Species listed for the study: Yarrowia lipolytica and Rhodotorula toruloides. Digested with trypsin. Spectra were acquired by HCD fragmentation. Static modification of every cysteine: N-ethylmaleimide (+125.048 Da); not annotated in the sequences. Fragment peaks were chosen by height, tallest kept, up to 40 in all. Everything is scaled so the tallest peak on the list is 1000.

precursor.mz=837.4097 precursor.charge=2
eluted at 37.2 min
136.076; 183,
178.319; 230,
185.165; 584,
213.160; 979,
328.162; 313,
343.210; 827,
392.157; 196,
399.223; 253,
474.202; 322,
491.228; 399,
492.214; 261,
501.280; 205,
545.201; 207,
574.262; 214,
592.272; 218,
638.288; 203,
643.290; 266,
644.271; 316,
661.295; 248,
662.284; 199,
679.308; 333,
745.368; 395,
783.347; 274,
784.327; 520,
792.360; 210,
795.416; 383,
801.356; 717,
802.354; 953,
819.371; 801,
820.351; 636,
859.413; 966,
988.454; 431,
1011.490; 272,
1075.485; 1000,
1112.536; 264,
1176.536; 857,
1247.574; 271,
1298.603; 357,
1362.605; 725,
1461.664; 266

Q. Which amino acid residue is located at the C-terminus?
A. That is arginine (R).

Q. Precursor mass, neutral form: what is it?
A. 1672.805 Da, calculated as (m/z − 1.00728) × 2.

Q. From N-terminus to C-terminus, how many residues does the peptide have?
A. Number of residues: 17.

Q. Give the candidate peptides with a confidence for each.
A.
#1 VLVDATSEGGPM(+15.99)SAPAR, probability 99%

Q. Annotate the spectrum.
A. a2+ = 185.165; b2+ = 213.160; y3+ = 343.210; int LVDA = 399.223; y5+ = 501.280; y7+ = 745.368; y9-CH4SO+ = 795.416; y9+ = 859.413; y10+ = 988.454; y11-CH4SO+ = 1011.490; y11+ = 1075.485; y12-CH4SO+ = 1112.536; y12+ = 1176.536; y13+ = 1247.574; y14-CH4SO+ = 1298.603; y14+ = 1362.605; y15+ = 1461.664

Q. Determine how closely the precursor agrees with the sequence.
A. m/z (calc) = 837.4118; error = -2.5 ppm.

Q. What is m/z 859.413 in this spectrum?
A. At m/z 859.413: y9+, corresponding to the last 9 residues (GGPMSAPAR), charge 1+.

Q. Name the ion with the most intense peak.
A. m/z 1075.485 is identified as y11+, representing the last 11 residues (SEGGPMSAPAR), charge 1+.

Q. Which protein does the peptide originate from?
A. BY PROTMAP: gi|472587306|gb|EMS24805.1| DUF625 domain protein [Rhodosporidium toruloides NP11] gi|647401233|emb|CDR47330.1| RHTO0S14e02234g1_1 [Rhodosporidium toruloides] (FGENESH: predicted gene_2.593, A0A0K3C9I4, Rhodotorula toruloides), residues 843 to 859; it is shared, with other genes numbering 2.